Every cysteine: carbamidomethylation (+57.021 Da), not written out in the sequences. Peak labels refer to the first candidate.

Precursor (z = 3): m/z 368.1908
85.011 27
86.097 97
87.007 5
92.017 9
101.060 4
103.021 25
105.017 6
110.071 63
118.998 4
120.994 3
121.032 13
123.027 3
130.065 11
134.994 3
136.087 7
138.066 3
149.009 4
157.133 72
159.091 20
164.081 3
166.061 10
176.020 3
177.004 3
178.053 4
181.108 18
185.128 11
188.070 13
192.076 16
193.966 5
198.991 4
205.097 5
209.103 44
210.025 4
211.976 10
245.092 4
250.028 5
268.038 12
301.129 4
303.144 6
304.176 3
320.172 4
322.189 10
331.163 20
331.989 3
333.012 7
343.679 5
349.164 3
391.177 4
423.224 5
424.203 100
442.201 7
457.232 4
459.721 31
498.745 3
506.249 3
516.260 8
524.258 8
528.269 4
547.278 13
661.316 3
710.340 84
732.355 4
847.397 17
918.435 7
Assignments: 86.097 -> Imm-L/I, 110.071 -> Imm-H, 157.133 -> a2, 159.091 -> Imm-W, 181.108 -> int(AH-28), 185.128 -> b2, 205.097 -> y1, 209.103 -> int(AH), 301.129 -> int(HY), 320.172 -> int(YR), 322.189 -> int(LAH), 391.177 -> y2, 424.203 -> y5(2+), 457.232 -> int(HYR), 459.721 -> y6(2+), 506.249 -> int(YRW), 516.260 -> y7(2+), 528.269 -> int(AHYR), 547.278 -> y3, 710.340 -> y4, 847.397 -> y5, 918.435 -> y6
Candidate: ALAHYRWW
Assignment confidence: 0.99
Not ruled out: none
Modifications: none
Elemental formula: C55H71N15O10
Error: -0.2 ppm
Matched intensity: 68%
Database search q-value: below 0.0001
Observed mass: 1101.551 Da
Order not fixed by the main ion series: none

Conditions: Organisms in this study: Homo sapiens and Mus musculus. The peptides result from digestion with trypsin. Instrument | Q Exactive.